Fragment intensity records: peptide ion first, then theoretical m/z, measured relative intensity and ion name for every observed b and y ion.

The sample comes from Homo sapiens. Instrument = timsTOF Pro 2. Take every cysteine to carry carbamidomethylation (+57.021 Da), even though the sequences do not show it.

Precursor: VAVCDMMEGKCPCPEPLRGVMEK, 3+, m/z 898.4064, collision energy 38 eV
465.266   1.00 = y(8)++
545.239   0.47 = b(5)
578.313   0.94 = y(10)++
676.279   0.19 = b(6)
706.855   0.39 = y(12)++
879.428   0.86 = y(15)++
882.848   0.79 = b(15)++
929.524   0.49 = y(8)
936.362   0.21 = b(8)
943.950   0.51 = y(16)++
1074.990   0.71 = y(18)++
1121.479   0.71 = b(10)
1132.504   0.94 = y(19)++
1155.619   0.49 = y(10)
1209.532   0.66 = b(21)++
1262.053   0.65 = y(21)++
1297.572   0.54 = y(22)++

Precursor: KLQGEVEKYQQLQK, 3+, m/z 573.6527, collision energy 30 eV
242.186   0.35 = b(2)
275.171   0.28 = y(2)
370.245   0.33 = b(3)
388.255   0.24 = y(3)
404.222   0.29 = y(6)++
427.266   0.13 = b(4)
468.269   0.69 = y(7)++
516.314   0.37 = y(4)
538.293   0.41 = b(9)++
556.309   0.44 = b(5)
582.325   0.52 = y(9)++
602.322   0.38 = b(10)++
644.373   0.23 = y(5)
655.377   0.66 = b(6)
666.351   1.00 = b(11)++
675.357   0.66 = y(11)++
722.893   0.34 = b(12)++
739.386   0.62 = y(12)++
784.420   0.28 = b(7)
786.923   0.32 = b(13)++
795.928   0.68 = y(13)++
807.436   0.74 = y(6)
912.515   0.34 = b(8)
935.531   0.25 = y(7)
1064.573   0.21 = y(8)
1163.642   0.19 = y(9)
1349.706   0.21 = y(11)

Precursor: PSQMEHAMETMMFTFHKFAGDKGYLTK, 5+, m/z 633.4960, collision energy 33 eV
571.734   0.92 = b(10)++
581.329   0.38 = y(5)
614.340   0.58 = y(11)++
702.774   1.00 = b(12)++
709.424   0.42 = y(6)
781.330   0.07 = b(7)
881.473   0.49 = y(8)
912.370   0.94 = b(8)
945.982   0.63 = y(16)++

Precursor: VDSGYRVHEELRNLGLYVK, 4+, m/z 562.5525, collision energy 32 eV
409.245   0.41 = y(3)
538.335   0.40 = y(9)++
579.350   0.33 = y(5)
586.770   0.71 = b(10)++
602.856   1.00 = y(10)++
643.312   0.06 = b(11)++
777.389   0.38 = b(7)
863.437   0.39 = b(15)++
863.492   0.34 = y(14)++
914.448   0.06 = b(8)
919.979   0.50 = b(16)++
945.023   0.37 = y(15)++
962.578   0.35 = y(8)
1001.511   0.37 = b(17)++
1333.747   0.30 = y(11)

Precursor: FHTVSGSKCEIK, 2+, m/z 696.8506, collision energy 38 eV
285.135   0.85 = b(2)
386.182   0.73 = b(3)
485.251   0.68 = b(4)
549.270   0.65 = y(4)
572.283   0.59 = b(5)
629.304   0.75 = b(6)
677.365   0.58 = y(5)
716.336   0.47 = b(7)
764.397   0.75 = y(6)
821.419   1.00 = y(7)
844.431   0.56 = b(8)
908.451   0.82 = y(8)
1004.462   0.47 = b(9)
1007.519   0.73 = y(9)
1108.567   0.98 = y(10)
1133.504   0.75 = b(10)
1246.589   0.10 = b(11)

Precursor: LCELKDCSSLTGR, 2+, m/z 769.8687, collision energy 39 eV
620.336   0.88 = y(6)
644.344   0.62 = b(5)
1023.489   0.62 = y(9)
1136.573   0.93 = y(10)
1265.615   0.35 = y(11)
1307.597   1.00 = b(11)

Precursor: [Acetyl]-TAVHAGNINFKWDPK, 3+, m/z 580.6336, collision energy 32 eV
244.166   1.00 = y(2)
451.230   0.56 = b(4)
522.267   0.28 = b(5)
534.267   0.81 = b(10)++
545.272   0.27 = y(4)
579.289   0.42 = b(6)
581.306   0.51 = y(9)++
609.817   0.29 = y(10)++
645.336   0.43 = y(11)++
673.367   0.33 = y(5)
693.331   0.67 = b(7)
713.865   0.48 = y(12)++
748.868   0.48 = b(13)++
806.416   0.25 = b(8)
820.435   0.25 = y(6)
920.458   0.38 = b(9)
934.478   0.21 = y(7)
1067.527   0.30 = b(10)
1218.627   0.12 = y(10)